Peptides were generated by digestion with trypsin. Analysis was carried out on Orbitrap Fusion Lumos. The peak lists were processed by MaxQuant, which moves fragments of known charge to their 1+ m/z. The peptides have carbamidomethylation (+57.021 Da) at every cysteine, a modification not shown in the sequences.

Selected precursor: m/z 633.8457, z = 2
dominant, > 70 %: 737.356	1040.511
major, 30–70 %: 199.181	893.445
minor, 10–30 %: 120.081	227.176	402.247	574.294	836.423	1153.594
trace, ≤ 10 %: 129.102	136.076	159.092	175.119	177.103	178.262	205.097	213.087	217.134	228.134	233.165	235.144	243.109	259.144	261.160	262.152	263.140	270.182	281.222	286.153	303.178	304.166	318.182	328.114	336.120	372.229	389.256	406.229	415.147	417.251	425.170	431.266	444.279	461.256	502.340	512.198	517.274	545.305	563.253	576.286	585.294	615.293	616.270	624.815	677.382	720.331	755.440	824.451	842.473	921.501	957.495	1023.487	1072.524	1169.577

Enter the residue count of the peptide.
11 amino acid residues.

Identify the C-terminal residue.
That is arginine (R).

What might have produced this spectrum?
ILFGVYGDVQR
Est. probability: 0.99

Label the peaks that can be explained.
120.081 (F immonium) | 136.076 (Y immonium) | 175.119 (y1) | 177.103 (int(FG-CO)) | 199.181 (a2) | 205.097 (int(FG)) | 227.176 (b2) | 228.134 (int(VQ)) | 233.165 (int(LF-CO)) | 235.144 (int(VY-CO)) | 261.160 (int(LF)) | 263.140 (int(VY)) | 286.153 (y2-NH3) | 303.178 (y2) | 304.166 (int(FGV)) | 318.182 (int(LFG)) | 336.120 (int(YGD)) | 402.247 (y3) | 417.251 (int(LFGV)) | 431.266 (b4) | 517.274 (y4) | 574.294 (y5) | 720.331 (y6-NH3) | 737.356 (y6) | 836.423 (y7) | 893.445 (y8) | 1023.487 (y9-NH3) | 1040.511 (y9) | 1153.594 (y10)